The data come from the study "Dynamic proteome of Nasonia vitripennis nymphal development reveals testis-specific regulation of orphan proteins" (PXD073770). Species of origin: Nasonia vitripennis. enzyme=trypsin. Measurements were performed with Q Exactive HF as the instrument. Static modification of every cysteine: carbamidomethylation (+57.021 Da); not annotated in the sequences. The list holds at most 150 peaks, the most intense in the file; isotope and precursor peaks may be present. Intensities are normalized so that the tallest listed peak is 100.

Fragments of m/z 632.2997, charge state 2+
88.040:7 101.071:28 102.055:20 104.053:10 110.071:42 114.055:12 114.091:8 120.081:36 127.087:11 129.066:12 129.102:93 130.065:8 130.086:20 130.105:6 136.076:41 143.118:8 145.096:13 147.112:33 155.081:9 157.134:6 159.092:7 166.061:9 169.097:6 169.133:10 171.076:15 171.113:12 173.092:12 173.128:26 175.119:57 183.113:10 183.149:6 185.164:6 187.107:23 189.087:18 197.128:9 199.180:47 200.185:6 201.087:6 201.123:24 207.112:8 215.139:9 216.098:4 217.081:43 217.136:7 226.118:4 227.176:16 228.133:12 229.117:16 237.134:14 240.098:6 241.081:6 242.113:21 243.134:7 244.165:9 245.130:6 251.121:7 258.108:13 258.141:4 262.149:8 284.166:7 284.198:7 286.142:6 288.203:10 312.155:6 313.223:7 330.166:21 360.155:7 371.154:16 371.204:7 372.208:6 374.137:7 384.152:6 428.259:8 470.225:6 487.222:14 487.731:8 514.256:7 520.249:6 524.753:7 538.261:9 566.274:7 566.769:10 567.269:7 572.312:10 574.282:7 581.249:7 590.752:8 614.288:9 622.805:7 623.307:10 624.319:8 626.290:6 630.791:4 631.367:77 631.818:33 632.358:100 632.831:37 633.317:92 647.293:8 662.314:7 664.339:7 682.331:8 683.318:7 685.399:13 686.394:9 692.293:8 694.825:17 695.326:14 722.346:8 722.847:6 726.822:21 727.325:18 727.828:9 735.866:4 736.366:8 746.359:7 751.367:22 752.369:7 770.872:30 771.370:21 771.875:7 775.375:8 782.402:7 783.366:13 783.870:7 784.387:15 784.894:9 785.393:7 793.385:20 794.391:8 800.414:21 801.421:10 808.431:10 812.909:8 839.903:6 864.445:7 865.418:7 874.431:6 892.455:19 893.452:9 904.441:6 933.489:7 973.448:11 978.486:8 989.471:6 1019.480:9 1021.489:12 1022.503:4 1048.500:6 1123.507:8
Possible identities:
1) LMDLVNSDSNR (tentative)
Neutral mass: 1262.585 Da
Marked peaks: D immonium = 88.04, M immonium = 104.05, y1 = 175.12, a2 = 217.14, b2 = 245.13, b3 = 360.16, b5 = 572.31, precursor-H2O++ = 623.31, y6 = 692.29, y8 = 904.44, y9 = 1019.48